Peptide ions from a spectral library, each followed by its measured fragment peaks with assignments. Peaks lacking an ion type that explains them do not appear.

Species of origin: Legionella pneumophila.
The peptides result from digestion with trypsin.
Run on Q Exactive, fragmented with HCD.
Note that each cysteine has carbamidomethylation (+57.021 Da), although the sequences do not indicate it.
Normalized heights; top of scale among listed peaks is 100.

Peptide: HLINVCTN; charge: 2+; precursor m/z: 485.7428
(110.072,66) [imm(H)] (133.043,37) [imm(C(cam))] (133.061,100) [y1] (216.098,20) [y2-H2O]
(217.082,27) [y2-NH3] (223.155,26) [a2] (234.108,51) [y2] (251.150,55) [b2]
(327.202,5) [int INV] (346.224,19) [b3-H2O] (364.234,25) [b3] (394.139,5) [y3]
(478.277,73) [b4] (549.351,28) [a5] (577.346,58) [b5] (737.375,18) [b6]
Assignment confidence: 0.99

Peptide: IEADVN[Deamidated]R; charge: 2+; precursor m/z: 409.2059
(102.055,6) [imm(E)] (112.087,1) [imm(R-NH3)] (158.092,4) [y1-NH3] (159.077,1) [int AD-CO]
(175.119,33) [y1] (187.071,1) [int AD] (187.108,2) [int DV-CO] (215.103,1) [int DV]
(215.139,73) [a2] (243.134,35) [b2] (273.119,6) [y2-NH3] (290.146,6) [y2]
(298.103,2) [int EAD-H2O] (316.114,2) [int EAD] (372.188,2) [y3-NH3] (389.214,38) [y3]
(504.241,15) [y4] (557.268,2) [y5-H2O] (558.252,2) [y5-NH3] (575.279,100) [y5]
(686.311,13) [y6-H2O] (704.321,59) [y6]
Assignment confidence: 0.99

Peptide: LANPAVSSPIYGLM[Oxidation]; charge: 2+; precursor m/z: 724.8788
(102.055,3) [y1-CH4SO] (136.076,27) [imm(Y)] (157.134,9) [a2] (166.053,100) [y1]
(169.097,10) [int PA] (171.113,5) [int AV] (183.149,8) [int PI-CO] (185.128,13) [b2]
(211.144,8) [int PI] (212.103,5) [int NP] (215.139,17) [y2-CH4SO] (221.092,7) [int YG]
(268.166,14) [int PAV] (279.137,22) [y2] (283.140,7) [int ANP] (299.171,11) [b3]
(334.176,3) [int IYG] (336.158,13) [y3] (374.207,6) [int PIY] (382.209,6) [int NPAV]
(385.208,5) [int SSPI] (431.229,5) [int PIYG] (450.235,5) [b5-NH3] (467.261,5) [b5]
(499.222,28) [y4] (544.314,6) [int PIYGL] (549.302,9) [b6-NH3] (566.331,10) [b6]
(709.359,16) [y6]
Assignment confidence: 0.99

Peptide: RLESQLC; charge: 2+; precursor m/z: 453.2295
(101.071,3) [imm(Q)] (133.043,20) [imm(C(cam))] (179.049,100) [y1] (216.098,2) [int SQ]
(242.150,2) [int QL] (270.193,2) [b2] (292.133,18) [y2] (399.235,8) [b3]
(468.257,5) [b4-H2O] (486.268,5) [b4] (586.331,14) [a5] (596.315,3) [b5-H2O]
(597.300,2) [b5-NH3] (614.326,60) [b5] (699.415,47) [a6] (710.384,5) [b6-NH3]
(727.410,25) [b6]
Assignment confidence: 0.98